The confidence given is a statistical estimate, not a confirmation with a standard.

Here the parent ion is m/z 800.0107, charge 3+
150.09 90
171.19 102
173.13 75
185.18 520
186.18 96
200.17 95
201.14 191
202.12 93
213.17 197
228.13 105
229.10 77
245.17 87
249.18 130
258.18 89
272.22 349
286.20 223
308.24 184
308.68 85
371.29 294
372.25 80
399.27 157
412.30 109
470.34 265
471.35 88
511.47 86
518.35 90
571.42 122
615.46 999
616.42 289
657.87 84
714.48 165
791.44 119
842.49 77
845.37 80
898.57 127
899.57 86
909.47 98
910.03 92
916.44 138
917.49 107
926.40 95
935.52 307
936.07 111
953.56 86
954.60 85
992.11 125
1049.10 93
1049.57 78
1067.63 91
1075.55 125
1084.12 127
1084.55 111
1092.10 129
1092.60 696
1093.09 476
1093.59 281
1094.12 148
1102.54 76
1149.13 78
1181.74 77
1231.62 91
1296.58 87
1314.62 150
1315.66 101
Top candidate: ESATVTC[+57.0215]ADC[+57.0215]GDEC[+57.0215]QVPFVPR (prob. 0.90)
Modified residues: carbamidomethylation on C7, carbamidomethylation on C10 and carbamidomethylation on C14; Calculated monoisotopic mass: 2397.0035 Da; Matched intensity: 31%; Bond coverage: 7 of 20; Taxon: Nitrosopumilus maritimus; Precursor neutral mass: 2397.010 Da
Peak identities:
- y5, 615.46
- y2, 272.22
- b9, 935.52
- y3, 371.29
- y5 iso1, 616.42
- b5-H2O, 470.34
- y5++, 308.24
- y6, 714.48
- y4, 518.35
- b5-H2O iso1, 471.35
- y3 iso1, 372.25
- y7, 842.49

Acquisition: Source organism: Nitrosopumilus maritimus SCM1. The digesting enzyme was trypsin. Acquisition was done on Orbitrap Fusion. MS2 resolution: low (0.5 m/z tolerance).